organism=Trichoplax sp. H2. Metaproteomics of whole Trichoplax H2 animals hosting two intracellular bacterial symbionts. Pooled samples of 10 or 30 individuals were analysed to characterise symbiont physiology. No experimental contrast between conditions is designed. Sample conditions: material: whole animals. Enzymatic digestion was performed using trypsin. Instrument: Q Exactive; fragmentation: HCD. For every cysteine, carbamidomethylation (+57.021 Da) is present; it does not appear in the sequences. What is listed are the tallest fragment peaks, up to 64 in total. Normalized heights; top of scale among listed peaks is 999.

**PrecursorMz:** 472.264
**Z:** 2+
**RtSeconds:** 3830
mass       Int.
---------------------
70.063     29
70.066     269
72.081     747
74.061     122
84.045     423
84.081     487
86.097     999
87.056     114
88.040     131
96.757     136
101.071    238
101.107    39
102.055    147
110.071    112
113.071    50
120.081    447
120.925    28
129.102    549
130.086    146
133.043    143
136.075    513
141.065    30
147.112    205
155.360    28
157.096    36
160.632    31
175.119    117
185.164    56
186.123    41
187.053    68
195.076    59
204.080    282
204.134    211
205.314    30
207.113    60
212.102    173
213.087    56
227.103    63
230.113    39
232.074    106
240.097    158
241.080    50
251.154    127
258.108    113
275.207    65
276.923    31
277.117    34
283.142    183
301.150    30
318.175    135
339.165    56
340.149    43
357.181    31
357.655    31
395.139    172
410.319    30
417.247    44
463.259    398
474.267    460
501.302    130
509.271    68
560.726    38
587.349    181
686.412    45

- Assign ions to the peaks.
  imm. V at 72.081; imm. E-H2O at 84.045; imm. K-NH3 at 84.081; imm. L/I at 86.097; imm. N at 87.056; a1 at 101.071; imm. K at 101.107; imm. E at 102.055; y1-H2O at 129.102; y1-NH3 at 130.086; y1 at 147.112; internal GV at 157.096; y2-H2O at 186.123; y2 at 204.134; a2 at 230.113; b2-H2O at 240.097; b2-NH3 at 241.080; b2 at 258.108; y3-NH3 at 301.150; y3 at 318.175; b3-H2O at 339.165; b3-NH3 at 340.149; b3 at 357.181; y4 at 417.247; parent-H2O++ at 463.259; y5 at 474.267; b5-H2O at 509.271; y6 at 587.349; y7 at 686.412

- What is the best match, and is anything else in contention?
  - QEVIGVNGK (0.99)

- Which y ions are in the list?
  y1, y2, y3, y4, y5, y6 and y7.

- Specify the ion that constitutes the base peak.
  The peak at m/z 86.097 belongs to imm. L/I, i.e. the immonium ion of leucine or isoleucine.

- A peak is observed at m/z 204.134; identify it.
  m/z 204.134 = y2; the last 2 residues (GK), charge 1+.

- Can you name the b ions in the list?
  b2 and b3.